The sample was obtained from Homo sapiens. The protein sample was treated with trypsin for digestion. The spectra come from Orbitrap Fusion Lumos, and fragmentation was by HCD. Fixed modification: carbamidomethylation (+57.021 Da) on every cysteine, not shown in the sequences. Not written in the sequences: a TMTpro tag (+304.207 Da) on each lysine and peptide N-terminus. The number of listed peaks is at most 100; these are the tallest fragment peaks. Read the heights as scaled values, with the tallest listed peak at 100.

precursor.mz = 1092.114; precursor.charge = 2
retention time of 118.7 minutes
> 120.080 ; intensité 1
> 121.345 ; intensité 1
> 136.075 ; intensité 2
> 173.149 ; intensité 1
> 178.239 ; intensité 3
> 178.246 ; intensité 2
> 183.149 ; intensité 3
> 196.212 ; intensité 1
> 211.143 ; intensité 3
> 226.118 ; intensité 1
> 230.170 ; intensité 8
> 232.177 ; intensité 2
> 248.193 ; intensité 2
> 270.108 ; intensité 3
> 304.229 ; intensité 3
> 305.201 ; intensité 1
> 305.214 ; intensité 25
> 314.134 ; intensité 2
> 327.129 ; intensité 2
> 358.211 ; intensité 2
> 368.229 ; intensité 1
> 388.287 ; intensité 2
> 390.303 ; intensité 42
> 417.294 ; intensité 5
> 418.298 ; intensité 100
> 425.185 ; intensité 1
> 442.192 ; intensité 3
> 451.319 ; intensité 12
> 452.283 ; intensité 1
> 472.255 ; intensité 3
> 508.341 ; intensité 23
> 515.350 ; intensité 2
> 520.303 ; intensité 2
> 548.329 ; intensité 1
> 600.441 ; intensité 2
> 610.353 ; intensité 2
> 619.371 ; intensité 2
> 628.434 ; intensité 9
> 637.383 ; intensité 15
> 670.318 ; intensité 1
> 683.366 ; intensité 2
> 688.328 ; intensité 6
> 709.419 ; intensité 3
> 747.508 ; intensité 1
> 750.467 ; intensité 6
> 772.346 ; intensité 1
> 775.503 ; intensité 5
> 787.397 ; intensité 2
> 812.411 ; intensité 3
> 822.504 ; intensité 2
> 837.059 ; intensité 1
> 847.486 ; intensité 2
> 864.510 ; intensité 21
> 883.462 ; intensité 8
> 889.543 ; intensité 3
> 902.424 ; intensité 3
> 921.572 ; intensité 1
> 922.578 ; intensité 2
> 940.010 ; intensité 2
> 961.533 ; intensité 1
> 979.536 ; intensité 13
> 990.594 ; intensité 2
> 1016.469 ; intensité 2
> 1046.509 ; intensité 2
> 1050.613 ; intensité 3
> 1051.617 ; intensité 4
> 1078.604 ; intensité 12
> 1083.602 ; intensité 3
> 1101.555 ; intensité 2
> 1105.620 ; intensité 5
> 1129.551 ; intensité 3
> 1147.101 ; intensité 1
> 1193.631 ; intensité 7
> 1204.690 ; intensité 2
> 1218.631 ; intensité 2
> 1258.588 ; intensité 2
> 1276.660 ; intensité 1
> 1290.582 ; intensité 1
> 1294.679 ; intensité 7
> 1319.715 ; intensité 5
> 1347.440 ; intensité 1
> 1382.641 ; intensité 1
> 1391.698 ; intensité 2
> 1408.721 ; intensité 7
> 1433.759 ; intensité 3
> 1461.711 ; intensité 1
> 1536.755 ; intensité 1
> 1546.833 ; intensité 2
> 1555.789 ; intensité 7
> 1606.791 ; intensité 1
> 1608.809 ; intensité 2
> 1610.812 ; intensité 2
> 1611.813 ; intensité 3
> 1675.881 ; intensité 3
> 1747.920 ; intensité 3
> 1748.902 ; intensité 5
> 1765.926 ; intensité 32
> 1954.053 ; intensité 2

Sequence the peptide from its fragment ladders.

The precursor is at m/z 1092.114, its charge is 2+, and its neutral mass is 2182.213 Da.

y fragments, read from the C-terminus, starting with one water and one proton (19.018):
y1 451.319: +432.301 = K(+304.21)
y2 508.341: +57.022 = G
y3 637.383: +129.042 = E
y4 750.467: +113.084 = L/I
y5 864.510: +114.043 = N
y6 979.536: +115.026 = D
y7 1078.604: +99.068 = V
y8 1193.631: +115.027 = D
y9 1294.679: +101.048 = T
y10 1408.721: +114.042 = N
y11 1555.789: +147.068 = F
y13 1765.926: +210.137 = a gap that may be L/I + P (this step gives no order)
Gap between the last y ion and the whole peptide (MH+): 417.29 = L/I with the terminal +304.21

b ions read from the N-terminal end; the starting point is a proton (1.007):
b1 418.298: +417.291 = L/I with the terminal +304.21
b2 515.350: +97.052 = P
b3 628.434: +113.084 = L/I
b4 775.503: +147.069 = F
b5 889.543: +114.040 = N
b6 990.594: +101.051 = T
b7 1105.620: +115.026 = D
b8 1204.690: +99.070 = V
b9 1319.715: +115.025 = D
b10 1433.759: +114.044 = N
b11 1546.833: +113.074 = L/I
b12 1675.881: +129.048 = E
From the final b ion to the whole peptide (MH+ minus water): 489.33 = a gap that may be G + K(+304.21) (this step gives no order)

Sequence matched: IPLFNTDVDNLEGK (theoretical mass 2182.213 Da). The mass differences alone cannot distinguish L from I.

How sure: 99%
What each peak is: 418.298: b1 | 390.303: a1 | 1765.926: y13 | 305.214: whole tag | 508.341: y2 | 864.510: y5 | 637.383: y3 | 979.536: y6 | 451.319: y1 | 1078.604: y7 | 628.434: b3 | 883.462: y13++ | 1555.789: y11 | 1408.721: y10 | 1294.679: y9 | 1193.631: y8 | 750.467: y4 | 688.328: int PLFNTD | 1748.902: y13-NH3 | 775.503: b4 | 1105.620: b7 | 1319.715: b9 | 211.143: int PL | 1083.602: p-NH3++ | 1433.759: b10 | 1675.881: b12 | 889.543: b5 | 183.149: int PL-CO | 472.255: int PLFN | 1747.920: y13-H2O | 1204.690: b8 | 990.594: b6 | 619.371: y3-H2O | 600.441: a3 | 1391.698: y10-NH3 | 515.350: b2 | 1546.833: b11 | 358.211: int PLF | 847.486: y5-NH3 | 120.080: imm F | 1276.660: y9-H2O | 747.508: a4 | 961.533: y6-H2O